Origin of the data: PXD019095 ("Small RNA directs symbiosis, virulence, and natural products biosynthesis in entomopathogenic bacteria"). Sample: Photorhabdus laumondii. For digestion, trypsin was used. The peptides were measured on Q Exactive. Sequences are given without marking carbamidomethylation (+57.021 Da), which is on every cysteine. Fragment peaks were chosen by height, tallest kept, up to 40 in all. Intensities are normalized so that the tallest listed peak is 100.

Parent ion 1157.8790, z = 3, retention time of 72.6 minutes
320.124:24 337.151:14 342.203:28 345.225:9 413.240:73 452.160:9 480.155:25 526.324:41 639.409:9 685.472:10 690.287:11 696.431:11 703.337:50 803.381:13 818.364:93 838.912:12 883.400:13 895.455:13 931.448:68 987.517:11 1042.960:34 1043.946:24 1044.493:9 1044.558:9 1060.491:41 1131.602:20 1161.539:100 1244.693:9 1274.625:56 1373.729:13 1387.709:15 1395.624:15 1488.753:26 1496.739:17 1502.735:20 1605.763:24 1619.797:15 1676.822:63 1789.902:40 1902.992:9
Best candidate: DGFCPIGQMTHPESIDALDIITEIN[+0.9840]GQEVDR, probability 90%
Mods: deamidation on N25
Precursor error: +5.2 ppm
Bond coverage: 11 of 30
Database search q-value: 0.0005
Precursor neutral mass: 3470.615 Da
Peak annotations: {"320.12": "b_3", "342.20": "internal-LDI", "413.24": "internal-IDAL", "452.16": "a_4", "480.16": "b_4", "690.29": "b_6", "703.34": "y_6", "818.36": "y_7", "931.45": "y_8", "1042.96": "b_19^2", "1060.49": "y_9", "1161.54": "y_10", "1274.63": "y_11", "1387.71": "y_12", "1496.74": "y_27^2", "1502.74": "y_13"}